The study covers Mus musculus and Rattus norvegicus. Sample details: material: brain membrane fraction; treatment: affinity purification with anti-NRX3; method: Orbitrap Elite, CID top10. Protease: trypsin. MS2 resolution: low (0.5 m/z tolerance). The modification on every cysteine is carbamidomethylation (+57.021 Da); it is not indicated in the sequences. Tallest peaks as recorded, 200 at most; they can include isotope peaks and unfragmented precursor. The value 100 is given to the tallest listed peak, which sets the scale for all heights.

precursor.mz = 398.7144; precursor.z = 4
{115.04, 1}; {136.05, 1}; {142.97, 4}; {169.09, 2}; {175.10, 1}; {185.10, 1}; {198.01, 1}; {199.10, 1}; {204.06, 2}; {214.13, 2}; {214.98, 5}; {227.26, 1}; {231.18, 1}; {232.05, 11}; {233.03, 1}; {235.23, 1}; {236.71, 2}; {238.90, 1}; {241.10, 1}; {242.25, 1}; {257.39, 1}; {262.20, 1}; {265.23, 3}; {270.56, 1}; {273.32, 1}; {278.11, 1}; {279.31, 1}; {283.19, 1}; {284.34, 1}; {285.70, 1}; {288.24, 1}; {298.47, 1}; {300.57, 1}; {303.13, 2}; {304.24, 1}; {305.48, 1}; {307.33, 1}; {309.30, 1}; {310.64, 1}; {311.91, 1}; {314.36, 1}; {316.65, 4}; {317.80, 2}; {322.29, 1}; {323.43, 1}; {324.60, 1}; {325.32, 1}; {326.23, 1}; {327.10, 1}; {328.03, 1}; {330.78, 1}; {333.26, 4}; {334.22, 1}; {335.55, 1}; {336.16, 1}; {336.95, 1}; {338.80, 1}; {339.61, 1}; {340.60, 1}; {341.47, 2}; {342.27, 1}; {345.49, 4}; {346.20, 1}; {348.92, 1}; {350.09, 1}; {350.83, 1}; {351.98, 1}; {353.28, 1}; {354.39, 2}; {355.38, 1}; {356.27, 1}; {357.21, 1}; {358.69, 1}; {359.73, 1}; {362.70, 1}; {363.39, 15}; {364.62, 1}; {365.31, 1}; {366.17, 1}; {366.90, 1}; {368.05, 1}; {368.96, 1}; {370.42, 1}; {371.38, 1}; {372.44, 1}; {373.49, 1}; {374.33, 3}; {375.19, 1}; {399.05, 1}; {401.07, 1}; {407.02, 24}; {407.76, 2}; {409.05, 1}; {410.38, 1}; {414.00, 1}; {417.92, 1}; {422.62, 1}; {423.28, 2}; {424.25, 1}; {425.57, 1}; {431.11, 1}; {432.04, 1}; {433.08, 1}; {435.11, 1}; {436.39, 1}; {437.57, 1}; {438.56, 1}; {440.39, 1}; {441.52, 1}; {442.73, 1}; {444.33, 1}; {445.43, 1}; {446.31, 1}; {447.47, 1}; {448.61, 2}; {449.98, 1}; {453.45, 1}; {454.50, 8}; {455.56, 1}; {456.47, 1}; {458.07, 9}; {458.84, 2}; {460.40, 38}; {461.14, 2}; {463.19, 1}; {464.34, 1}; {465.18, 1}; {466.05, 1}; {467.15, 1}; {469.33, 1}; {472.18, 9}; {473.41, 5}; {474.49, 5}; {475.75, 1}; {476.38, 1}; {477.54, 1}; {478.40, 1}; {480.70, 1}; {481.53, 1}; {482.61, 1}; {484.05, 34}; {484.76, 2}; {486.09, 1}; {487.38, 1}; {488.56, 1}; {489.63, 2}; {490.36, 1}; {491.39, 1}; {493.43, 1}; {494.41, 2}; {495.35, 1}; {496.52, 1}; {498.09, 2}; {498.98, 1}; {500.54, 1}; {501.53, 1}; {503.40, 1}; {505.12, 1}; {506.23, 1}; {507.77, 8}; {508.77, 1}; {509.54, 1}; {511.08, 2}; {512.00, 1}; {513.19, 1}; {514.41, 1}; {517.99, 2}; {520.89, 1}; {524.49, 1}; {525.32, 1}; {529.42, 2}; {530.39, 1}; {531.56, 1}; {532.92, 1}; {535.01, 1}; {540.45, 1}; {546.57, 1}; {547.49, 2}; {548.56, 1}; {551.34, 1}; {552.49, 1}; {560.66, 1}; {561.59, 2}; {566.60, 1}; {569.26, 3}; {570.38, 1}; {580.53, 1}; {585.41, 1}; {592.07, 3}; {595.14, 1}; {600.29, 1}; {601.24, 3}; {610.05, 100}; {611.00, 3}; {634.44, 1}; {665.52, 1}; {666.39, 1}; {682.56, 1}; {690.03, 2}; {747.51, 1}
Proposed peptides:
- AAACPSSPHKIPLSR (prob. 99%)
Chemical formula: C68H114N22O20S
Monoisotopic mass: 1590.8300 Da
Error: -1.0 ppm
Matched intensity: 50%
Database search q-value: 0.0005
Fragment annotation: 142.97 b2+, 407.02 y11+++, 460.40 y12+++, 472.18 y4+, 474.49 y8++, 484.05 y13+++, 507.77 y14+++, 561.59 y10++, 610.05 y11++, 690.03 y12++